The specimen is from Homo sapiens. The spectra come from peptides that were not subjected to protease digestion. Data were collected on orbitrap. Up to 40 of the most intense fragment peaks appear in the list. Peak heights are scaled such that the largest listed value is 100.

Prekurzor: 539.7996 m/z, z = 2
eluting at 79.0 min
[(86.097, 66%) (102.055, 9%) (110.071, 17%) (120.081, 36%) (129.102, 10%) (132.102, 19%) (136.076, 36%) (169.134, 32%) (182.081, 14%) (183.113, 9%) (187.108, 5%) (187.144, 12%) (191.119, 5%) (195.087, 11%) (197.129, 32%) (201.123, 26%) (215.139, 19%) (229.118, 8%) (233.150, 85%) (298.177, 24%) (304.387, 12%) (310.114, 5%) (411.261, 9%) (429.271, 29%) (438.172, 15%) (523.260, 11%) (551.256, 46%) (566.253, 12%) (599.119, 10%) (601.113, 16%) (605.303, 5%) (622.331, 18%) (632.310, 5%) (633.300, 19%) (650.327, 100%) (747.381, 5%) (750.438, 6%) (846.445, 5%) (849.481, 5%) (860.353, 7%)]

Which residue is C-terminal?
Leucine or isoleucine (L/I).

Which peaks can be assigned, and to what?
| m/z | ion |
|---|---|
| 86.097 | L/I immonium |
| 110.071 | H immonium |
| 132.102 | y1 |
| 169.134 | int. VP-CO |
| 183.113 | int. VT-H2O |
| 195.087 | b2 |
| 197.129 | int. VP |
| 201.123 | int. VT |
| 215.139 | y2-H2O |
| 233.150 | y2 |
| 298.177 | int. PVT |
| 310.114 | b3 |
| 411.261 | y4-H2O |
| 429.271 | y4 |
| 438.172 | b4 |
| 523.260 | a5 |
| 551.256 | b5 |
| 622.331 | a6 |
| 632.310 | b6-H2O |
| 633.300 | b6-NH3 |
| 650.327 | b6 |
| 747.381 | b7 |
| 846.445 | b8 |

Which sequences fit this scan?
GHDQLVPVTL
Confidence: confident